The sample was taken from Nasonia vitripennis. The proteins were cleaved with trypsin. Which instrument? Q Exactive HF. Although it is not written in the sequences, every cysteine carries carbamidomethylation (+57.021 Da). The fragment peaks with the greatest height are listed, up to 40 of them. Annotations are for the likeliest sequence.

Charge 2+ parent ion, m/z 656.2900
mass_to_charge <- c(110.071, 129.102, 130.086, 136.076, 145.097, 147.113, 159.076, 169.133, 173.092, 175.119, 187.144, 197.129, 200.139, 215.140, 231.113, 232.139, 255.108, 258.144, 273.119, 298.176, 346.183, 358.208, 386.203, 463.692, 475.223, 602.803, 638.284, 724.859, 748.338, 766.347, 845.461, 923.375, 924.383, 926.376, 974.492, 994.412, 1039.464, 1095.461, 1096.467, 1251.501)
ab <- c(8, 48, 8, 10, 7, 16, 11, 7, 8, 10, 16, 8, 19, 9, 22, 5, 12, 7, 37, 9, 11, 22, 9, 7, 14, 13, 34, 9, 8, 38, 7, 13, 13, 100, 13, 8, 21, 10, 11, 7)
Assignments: 175.119 -> y1 +R, 232.139 -> y2 +G, 346.183 -> y3 +N, 475.223 -> y4 +E, 638.284 -> y5 +Y, 766.347 -> y6 +Q, 926.376 -> y7 +C, 463.692 -> y7^2, 1039.464 -> y8 +I, 159.076 -> b2 +AS, 273.119 -> b3 +N, 386.203 -> b4 +I, 748.338 -> y6-H2O, 255.108 -> b3-H2O, 358.208 -> a4, 136.076 -> imm Y
First choice: ASNICQYENGR
Estimated confidence: 0.99
Monoisotopic mass: 1310.5673 Da | Error: -1.4 ppm | Bond coverage: 9 of 10 | Observed mass: 1310.565 Da | Order taken from the database: A1-S2